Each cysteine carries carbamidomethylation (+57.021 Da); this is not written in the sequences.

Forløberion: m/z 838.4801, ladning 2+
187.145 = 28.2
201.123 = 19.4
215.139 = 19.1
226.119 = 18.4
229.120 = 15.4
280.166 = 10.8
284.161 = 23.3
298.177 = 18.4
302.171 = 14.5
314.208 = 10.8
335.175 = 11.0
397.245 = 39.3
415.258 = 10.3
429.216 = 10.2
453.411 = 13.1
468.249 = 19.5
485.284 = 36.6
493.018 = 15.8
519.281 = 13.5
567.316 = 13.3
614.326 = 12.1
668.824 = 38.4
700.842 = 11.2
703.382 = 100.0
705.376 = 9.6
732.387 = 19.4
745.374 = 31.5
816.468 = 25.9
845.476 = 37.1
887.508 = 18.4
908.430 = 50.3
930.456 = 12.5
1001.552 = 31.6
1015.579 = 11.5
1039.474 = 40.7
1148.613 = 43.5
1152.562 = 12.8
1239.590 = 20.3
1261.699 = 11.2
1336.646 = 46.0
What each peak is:
  335.175 y3
  703.382 y7
  816.468 y8
  887.508 y9
  1001.552 y10
  1148.613 y11
  1261.699 y12
  215.139 b2
  302.171 b3
  415.258 b4
  284.161 b3-H2O
  397.245 b4-H2O
  187.145 a2
  314.208 internal ISL
Candidate: TISLLFNAIPASLGMK (confidence 0.99)
Modified residues: none
Calculated monoisotopic mass: 1674.9379 Da
Matched intensity: 41%
Bonds covered: 9 of 15
Protein match: Hydroperoxide isomerase ALOXE3 (ALOXE3, Q9BYJ1)
Species: Homo sapiens
Neutral mass: 1674.946 Da
Order taken from the database: T1-I2, P10-L13, G14-K16
Probable second peptide in the scan: IDIPSLMYMEPNVR (2+, m/z 839.42): b2 229.120, y4 485.284, y5 614.326, y7 908.430, y8 1039.474, y9 1152.562, y10 1239.590, y11 1336.646

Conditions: The origin of the sample is Homo sapiens. Peptides were produced with trypsin as the protease. The spectra were recorded with HCD fragmentation.